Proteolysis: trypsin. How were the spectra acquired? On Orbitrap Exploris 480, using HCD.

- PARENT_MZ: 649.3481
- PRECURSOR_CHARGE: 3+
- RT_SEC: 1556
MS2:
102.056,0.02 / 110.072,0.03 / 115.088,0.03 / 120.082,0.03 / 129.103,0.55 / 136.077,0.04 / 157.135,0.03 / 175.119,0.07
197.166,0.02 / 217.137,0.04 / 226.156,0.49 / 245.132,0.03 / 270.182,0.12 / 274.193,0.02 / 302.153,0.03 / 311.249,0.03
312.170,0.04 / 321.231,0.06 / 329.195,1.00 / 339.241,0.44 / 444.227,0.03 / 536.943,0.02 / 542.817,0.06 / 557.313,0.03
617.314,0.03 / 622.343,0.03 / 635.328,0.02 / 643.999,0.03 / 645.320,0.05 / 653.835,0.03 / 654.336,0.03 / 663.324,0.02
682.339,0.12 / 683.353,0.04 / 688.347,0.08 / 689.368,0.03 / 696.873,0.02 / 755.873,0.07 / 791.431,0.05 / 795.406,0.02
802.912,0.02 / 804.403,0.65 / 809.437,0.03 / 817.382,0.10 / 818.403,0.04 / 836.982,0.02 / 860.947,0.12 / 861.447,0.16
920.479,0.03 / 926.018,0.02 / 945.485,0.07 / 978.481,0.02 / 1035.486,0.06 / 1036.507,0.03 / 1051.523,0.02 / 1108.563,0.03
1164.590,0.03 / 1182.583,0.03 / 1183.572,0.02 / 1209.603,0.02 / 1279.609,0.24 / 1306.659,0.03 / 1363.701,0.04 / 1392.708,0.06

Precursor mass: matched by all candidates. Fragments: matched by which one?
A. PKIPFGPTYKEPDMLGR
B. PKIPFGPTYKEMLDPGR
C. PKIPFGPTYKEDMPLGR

PKIPFGPTYKEMLDPGR (B). b and y ions matched in the spectrum: 14 for A, 18 for B and 14 for C.

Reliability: 0.99
Annotated peaks:
m/z 329.195: y3
m/z 804.403: y14²⁺
m/z 226.156: b2
m/z 339.241: b3
m/z 861.447: y15²⁺ isotope
m/z 682.339: y12²⁺
m/z 860.947: y15²⁺
m/z 817.382: y7
m/z 688.347: y6
m/z 945.485: y8
m/z 175.119: y1
m/z 755.873: y13²⁺
m/z 321.231: b3-H2O
m/z 645.320: y11-NH3²⁺
m/z 312.170: y3-NH3
m/z 217.137: int. PF-CO
m/z 136.077: imm. Y
m/z 1363.701: y12
m/z 302.153: int. PFG
m/z 311.249: a3
m/z 809.437: b14²⁺
m/z 245.132: int. PF
m/z 654.336: y11²⁺ isotope
m/z 444.227: y4
m/z 120.082: imm. F
m/z 1108.563: y9
m/z 557.313: y5
m/z 1306.659: y11
m/z 653.835: y11²⁺
m/z 795.406: y14-H2O²⁺
m/z 102.056: imm. E
m/z 1209.603: y10